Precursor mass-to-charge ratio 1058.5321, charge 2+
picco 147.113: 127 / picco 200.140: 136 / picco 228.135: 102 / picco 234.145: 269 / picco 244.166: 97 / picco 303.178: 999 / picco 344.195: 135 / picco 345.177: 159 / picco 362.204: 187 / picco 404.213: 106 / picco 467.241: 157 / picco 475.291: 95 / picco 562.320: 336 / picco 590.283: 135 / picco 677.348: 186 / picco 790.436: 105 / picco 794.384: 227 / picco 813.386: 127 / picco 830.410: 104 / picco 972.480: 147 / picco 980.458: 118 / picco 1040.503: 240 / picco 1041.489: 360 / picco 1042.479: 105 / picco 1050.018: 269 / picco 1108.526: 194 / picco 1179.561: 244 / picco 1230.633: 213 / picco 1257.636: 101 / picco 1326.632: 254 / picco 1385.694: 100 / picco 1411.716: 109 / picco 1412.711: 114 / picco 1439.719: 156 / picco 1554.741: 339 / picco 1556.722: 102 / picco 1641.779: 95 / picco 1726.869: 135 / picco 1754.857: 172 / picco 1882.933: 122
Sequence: RFYPTEWQAFIDSLQSK
Estimated probability: 99%
Lower-ranked matches: none
Elemental formula: C99H142N24O28 | Monoisotopic mass: 2115.0425 Da | Cleavages seen: 12 of 16 | Species: Mus musculus | Precursor neutral mass: 2115.050 Da
Labelled peaks: [(147.11, "y1"), (234.15, "y2"), (344.20, "y3-H2O"), (345.18, "y3-NH3"), (362.20, "y3"), (467.24, "b3"), (475.29, "y4"), (562.32, "y5"), (590.28, "b9(2+)"), (677.35, "y6"), (790.44, "y7"), (794.38, "b6"), (980.46, "b7"), (1050.02, "prec-NH3(2+)"), (1108.53, "b8"), (1179.56, "b9"), (1326.63, "b10"), (1411.72, "a11"), (1412.71, "a11 isotope"), (1439.72, "b11"), (1554.74, "b12"), (1641.78, "b13"), (1726.87, "a14"), (1754.86, "b14"), (1882.93, "b15")]

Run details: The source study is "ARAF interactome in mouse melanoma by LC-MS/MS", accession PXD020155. In terms of species, the sample is from Mus musculus. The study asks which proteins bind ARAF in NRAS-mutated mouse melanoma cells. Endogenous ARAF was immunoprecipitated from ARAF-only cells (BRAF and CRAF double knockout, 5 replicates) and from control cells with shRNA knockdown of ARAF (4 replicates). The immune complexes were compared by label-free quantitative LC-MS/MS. Experimental condition: strain: NRAS-mutated mouse melanoma cells; material: cultured melanoma cells; medium: HAM F-12 with 10% fetal bovine serum; extract: anti-ARAF immunoprecipitation, on-bead tryptic digest. The proteins had been digested by trypsin. The peptide ions were fragmented by HCD; the mass spectrometer was Q Exactive HF-X.